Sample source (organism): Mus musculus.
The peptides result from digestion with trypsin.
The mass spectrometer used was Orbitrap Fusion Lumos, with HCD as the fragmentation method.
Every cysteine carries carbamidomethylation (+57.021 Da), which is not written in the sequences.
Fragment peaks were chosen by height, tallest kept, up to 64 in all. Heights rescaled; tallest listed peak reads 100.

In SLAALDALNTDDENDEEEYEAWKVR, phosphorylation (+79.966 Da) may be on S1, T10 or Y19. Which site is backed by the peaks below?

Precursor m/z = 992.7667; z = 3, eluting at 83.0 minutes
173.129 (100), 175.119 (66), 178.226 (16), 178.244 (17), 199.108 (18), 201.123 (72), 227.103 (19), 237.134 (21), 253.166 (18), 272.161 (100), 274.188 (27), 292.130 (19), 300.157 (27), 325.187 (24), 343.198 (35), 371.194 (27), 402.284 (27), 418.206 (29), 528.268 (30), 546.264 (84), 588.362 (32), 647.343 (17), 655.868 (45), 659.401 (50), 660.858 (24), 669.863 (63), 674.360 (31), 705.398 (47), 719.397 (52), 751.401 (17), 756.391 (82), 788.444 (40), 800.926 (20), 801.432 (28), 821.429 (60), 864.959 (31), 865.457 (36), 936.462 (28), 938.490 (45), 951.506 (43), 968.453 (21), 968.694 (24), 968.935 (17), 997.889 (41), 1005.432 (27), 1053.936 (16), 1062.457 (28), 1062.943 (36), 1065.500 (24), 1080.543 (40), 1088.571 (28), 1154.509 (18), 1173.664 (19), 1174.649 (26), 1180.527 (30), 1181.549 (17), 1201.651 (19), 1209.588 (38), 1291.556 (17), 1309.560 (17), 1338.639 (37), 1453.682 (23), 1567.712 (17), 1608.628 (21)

Position of the modification: T10. Written out: SLAALDALNT[Phospho]DDENDEEEYEAWKVR. Fits T10, not S1: b2 at 201.123, b3 at 272.161 and b4 at 343.198. There is a fit between y7 at 951.506, y8 at 1080.543 and y9 at 1209.588 and T10, and none between y7 at 951.506, y8 at 1080.543 and y9 at 1209.588 and Y19.

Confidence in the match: very strong
Fragment assignments: 175.119 = y1, 274.188 = y2, 402.284 = y3, 588.362 = y4, 659.401 = y5, 788.444 = y6, 951.506 = y7, 1080.543 = y8, 1209.588 = y9, 1338.639 = y10, 1567.712 = y12, 201.123 = b2, 272.161 = b3, 343.198 = b4, 1005.432 = y16-H3PO4^2+, 1062.457 = y17-H3PO4^2+, 1154.509 = y19-H3PO4^2+, 325.187 = b4-H2O, 173.129 = a2, 300.157 = int. ALD, 371.194 = int. AALD